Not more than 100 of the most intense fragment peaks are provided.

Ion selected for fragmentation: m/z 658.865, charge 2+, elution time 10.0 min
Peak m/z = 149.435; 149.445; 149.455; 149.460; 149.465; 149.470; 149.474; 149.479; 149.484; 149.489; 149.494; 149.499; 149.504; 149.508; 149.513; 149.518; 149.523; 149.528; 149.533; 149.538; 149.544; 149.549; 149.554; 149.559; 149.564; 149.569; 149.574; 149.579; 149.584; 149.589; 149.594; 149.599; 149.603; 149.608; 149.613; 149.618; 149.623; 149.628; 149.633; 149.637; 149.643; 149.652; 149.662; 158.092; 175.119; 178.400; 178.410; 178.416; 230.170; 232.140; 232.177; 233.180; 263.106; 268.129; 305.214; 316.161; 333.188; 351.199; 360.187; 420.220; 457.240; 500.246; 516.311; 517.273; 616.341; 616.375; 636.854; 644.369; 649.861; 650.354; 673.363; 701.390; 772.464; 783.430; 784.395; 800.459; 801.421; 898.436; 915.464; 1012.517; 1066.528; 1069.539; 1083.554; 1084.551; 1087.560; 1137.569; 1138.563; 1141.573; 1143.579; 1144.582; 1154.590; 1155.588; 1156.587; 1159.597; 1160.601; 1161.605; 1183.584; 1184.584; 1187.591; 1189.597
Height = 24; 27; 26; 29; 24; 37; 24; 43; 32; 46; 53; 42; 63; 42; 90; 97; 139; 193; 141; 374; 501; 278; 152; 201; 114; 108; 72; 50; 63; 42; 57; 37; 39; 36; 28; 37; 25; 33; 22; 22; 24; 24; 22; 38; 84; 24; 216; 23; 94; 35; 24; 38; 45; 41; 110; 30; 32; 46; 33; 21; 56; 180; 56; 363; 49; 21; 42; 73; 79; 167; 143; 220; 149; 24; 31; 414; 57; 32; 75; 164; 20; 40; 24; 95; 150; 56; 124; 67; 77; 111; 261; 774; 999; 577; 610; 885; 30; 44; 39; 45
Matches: {"[TMTpro]-PNQGVPSTGR": "very strong, 99%"}
Modified residues: a TMTpro tag on the N-terminus
Molecular formula: C49[13C]7H94N16[15N]2O18
Calculated monoisotopic mass: 1315.7169 Da
Intensity explained: 21%
Bond coverage: 9 of 9
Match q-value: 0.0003
Protein: PDZ and LIM domain protein 5 (PDLIM5, Q96HC4)
Residues: 366-375
Protein's organism: Homo sapiens
Order not fixed by the main ion series: none
Annotation: 175.119 = y1, 232.140 = y2, 333.188 = y3, 420.220 = y4, 517.273 = y5, 616.341 = y6, 673.363 = y7, 801.421 = y8, 915.464 = y9, 516.311 = b2, 644.369 = b3, 701.390 = b4, 800.459 = b5, 158.092 = y1-NH3, 316.161 = y3-NH3, 500.246 = y5-NH3, 784.395 = y8-NH3, 898.436 = y9-NH3, 783.430 = b5-NH3, 616.375 = a3, 772.464 = a5, 649.861 = precursor-H2O²⁺, 650.354 = precursor-NH3²⁺, 305.214 = cleaved tag

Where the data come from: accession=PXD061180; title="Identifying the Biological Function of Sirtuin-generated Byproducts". Material from Homo sapiens was analysed. Recorded for this sample: strain: HCT116; material: cell lysate; extract: soluble fraction after 48-58 °C heat gradient; multiplexed treatments: water control, O-acetyl-ADP-ribose, ADP-ribose, nicotinamide, NAD, AMP (1 mM each). Cleavage enzyme: trypsin. How were the spectra acquired? On Orbitrap Fusion Lumos, using HCD.